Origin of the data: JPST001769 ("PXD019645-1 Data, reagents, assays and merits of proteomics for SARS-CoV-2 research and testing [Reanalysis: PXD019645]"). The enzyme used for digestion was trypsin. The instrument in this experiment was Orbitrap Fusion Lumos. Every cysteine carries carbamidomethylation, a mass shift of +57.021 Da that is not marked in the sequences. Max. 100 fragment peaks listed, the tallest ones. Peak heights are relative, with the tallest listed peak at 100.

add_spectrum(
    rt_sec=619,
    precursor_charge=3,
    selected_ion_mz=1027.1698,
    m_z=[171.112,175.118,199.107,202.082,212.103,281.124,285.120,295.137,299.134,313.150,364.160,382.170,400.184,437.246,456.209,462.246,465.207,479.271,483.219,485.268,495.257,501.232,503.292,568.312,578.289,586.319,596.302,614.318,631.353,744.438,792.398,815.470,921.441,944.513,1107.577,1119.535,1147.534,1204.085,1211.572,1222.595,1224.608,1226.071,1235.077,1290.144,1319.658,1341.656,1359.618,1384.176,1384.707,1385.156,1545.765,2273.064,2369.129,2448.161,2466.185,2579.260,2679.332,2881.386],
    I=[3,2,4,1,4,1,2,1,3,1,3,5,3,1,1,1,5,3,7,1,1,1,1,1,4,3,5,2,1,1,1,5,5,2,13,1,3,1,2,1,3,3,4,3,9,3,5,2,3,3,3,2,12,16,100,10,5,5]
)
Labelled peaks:
2466.185: y22
2448.161: y22-H2O
1107.577: y9
2369.129: y21
2579.260: y23
1319.658: y11
483.219: b5-H2O
2881.386: y26
815.470: y7
382.170: b4-H2O
596.302: b6-H2O
212.103: int PN
199.107: b2
1290.144: y23(2+)
400.184: b4
299.134: int PNS
171.112: a2
479.271: int PPAGR
586.319: b12-H2O(2+)
175.118: y1
944.513: y8
1384.176: y25(2+)
614.318: b6
202.082: int NS
281.124: int PNS-H2O
501.232: b5
631.353: y5
744.438: y6
503.292: y4
313.150: b3
1222.595: y10
295.137: b3-H2O
Best candidate: TPNSTLPPAGRPSEEPEPDYEAIQTLNR (99%)
Monoisotopic mass: 3078.4894 Da | Matched intensity: 77% | Cleavages seen: 15 of 27 | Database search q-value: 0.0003 | Observed mass: 3078.488 Da | Residues whose order the peaks leave open: T1-P2, P8-E17, T25-N27